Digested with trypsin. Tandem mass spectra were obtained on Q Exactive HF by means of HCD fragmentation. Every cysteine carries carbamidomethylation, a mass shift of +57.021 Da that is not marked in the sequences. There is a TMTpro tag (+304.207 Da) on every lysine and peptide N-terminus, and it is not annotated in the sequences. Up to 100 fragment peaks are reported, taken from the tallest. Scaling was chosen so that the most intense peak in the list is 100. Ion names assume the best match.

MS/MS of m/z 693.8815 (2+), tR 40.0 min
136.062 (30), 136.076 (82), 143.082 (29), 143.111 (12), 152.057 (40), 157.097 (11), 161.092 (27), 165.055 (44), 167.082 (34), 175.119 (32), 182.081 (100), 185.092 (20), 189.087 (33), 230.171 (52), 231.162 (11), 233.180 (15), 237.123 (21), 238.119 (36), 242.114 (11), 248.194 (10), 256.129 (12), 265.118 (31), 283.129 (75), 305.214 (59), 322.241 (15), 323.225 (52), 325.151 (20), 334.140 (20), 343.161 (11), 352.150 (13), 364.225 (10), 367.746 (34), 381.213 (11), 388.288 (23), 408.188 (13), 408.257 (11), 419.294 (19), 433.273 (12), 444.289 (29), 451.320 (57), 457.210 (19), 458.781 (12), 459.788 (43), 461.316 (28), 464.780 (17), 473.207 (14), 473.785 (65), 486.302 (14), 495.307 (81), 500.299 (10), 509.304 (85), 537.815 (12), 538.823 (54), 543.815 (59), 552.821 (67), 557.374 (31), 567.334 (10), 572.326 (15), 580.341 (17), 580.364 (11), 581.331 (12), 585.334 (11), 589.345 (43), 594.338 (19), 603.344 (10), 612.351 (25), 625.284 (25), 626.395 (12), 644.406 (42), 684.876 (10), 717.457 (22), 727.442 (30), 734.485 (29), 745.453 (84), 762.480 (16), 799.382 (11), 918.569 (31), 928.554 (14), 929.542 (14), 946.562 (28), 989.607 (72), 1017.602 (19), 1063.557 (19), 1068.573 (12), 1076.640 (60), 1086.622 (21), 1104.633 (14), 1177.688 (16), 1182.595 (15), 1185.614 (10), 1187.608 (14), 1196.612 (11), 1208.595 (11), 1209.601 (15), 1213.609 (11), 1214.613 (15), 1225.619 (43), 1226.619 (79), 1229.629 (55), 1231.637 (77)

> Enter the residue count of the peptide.
Its length is 10 residues.

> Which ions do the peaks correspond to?
y1 = 182.081, y2 = 283.129, y6 = 625.284, b1 = 461.316, b4 = 762.480, b6 = 946.562, b6^2+ = 473.785, b7 = 1017.602, b7^2+ = 509.304, b8 = 1104.633, b8^2+ = 552.821, b9^2+ = 603.344, y2-18 = 265.118, y3-18 = 352.150, b2-17 = 557.374, b3-17 = 644.406, b4-17 = 745.453, b6-18 = 928.554, b6-17 = 929.542, b6-18^2+ = 464.780, b7-18^2+ = 500.299, b8-18 = 1086.622, b8-18^2+ = 543.815, b9-18^2+ = 594.338, a4 = 734.485, a6 = 918.569, a7 = 989.607, a8 = 1076.640, parent-18^2+ = 684.876, int. PSA-18 = 238.119, int. PSA = 256.129, int. PSAS = 343.161, immonium Y = 136.076, tag ion = 305.214

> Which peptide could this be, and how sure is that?
RLSTPSASTY
Confidence: 0.99

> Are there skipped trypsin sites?
1 (after R1).

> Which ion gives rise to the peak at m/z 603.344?
What appears at m/z 603.344 is b9^2+, namely the first 9 residues (RLSTPSAST), charge 2+.